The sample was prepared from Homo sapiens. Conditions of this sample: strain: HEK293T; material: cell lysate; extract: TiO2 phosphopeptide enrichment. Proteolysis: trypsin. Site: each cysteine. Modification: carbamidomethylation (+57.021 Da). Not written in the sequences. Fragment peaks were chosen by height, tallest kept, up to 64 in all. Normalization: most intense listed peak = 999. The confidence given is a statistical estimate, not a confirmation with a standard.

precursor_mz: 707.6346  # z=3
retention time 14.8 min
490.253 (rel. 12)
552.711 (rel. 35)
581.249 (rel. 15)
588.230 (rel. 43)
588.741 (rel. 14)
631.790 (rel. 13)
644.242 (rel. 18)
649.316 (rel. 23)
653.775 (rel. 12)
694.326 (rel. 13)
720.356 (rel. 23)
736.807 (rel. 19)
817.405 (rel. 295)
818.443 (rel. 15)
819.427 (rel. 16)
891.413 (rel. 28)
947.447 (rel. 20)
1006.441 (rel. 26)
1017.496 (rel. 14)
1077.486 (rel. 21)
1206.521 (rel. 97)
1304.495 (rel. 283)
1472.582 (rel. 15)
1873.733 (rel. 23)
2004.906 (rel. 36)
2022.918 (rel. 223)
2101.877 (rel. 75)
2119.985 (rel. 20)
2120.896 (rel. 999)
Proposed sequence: KRS(ph)ELS(ph)QDAEPAGSQETK [99%]
Modifications: phosphorylation on S3 and phosphorylation on S6
Elemental formula: C79H135N25O39P2
Calculated monoisotopic mass: 2119.8824 Da
Mass error: -0.2 ppm
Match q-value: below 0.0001
From protein: U3 small nucleolar RNA-associated protein 14 homolog A (UTP14A, Q9BVJ6)
Measured neutral mass: 2119.882 Da
Annotation: b8²⁺ at 552.711, b4 at 581.249, b9²⁺ at 588.230, b10-NH3²⁺ at 644.242, y6 at 649.316, b5 at 694.326, y7 at 720.356, b12²⁺ at 736.807, y8 at 817.405, b7-H3PO4 at 891.413, b8-H3PO4 at 1006.441, y10 at 1017.496, b9-H3PO4 at 1077.486, b10-H3PO4 at 1206.521, b10 at 1304.495, b12 at 1472.582, b16 at 1873.733, parent at 2120.896